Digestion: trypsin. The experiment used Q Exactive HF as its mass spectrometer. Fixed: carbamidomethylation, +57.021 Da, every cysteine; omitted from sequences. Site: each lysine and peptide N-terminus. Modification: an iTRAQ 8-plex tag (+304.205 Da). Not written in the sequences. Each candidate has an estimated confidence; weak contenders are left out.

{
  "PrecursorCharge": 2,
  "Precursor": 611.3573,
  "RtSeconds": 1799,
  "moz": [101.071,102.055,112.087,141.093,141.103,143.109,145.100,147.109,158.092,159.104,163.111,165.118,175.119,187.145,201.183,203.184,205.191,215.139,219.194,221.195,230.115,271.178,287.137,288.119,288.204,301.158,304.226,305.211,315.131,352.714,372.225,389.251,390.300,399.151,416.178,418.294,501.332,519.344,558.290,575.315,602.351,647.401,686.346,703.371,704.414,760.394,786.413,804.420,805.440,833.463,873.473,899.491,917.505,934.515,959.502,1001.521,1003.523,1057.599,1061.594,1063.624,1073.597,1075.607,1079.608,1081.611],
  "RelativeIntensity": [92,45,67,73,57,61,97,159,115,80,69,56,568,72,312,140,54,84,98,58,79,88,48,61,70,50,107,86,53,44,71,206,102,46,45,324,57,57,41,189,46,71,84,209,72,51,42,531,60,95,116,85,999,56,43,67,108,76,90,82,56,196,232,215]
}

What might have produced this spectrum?
* LTQGETLR | 0.99

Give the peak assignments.
y1: 175.119
y7: 804.420
b1: 418.294
y6: 703.371
y3: 389.251
y5: 575.315
y1-17: 158.092
a1: 390.300
b5: 833.463
imm. Q: 101.071
y2-17: 271.178
whole tag: 305.211
internal-TL: 215.139
y6-17: 686.346
internal-TQ: 230.115
internal-TL-28: 187.145
b4: 704.414
y3-17: 372.225
b3: 647.401
y2: 288.204
imm. R-17: 112.087
internal-GET: 288.119
b2-18: 501.332
b2: 519.344
b6: 934.515
internal-QGE: 315.131
internal-TQG: 287.137
p-18^2+: 602.351
internal-TQGE: 416.178
imm. E: 102.055
y7-18: 786.413
y5-17: 558.290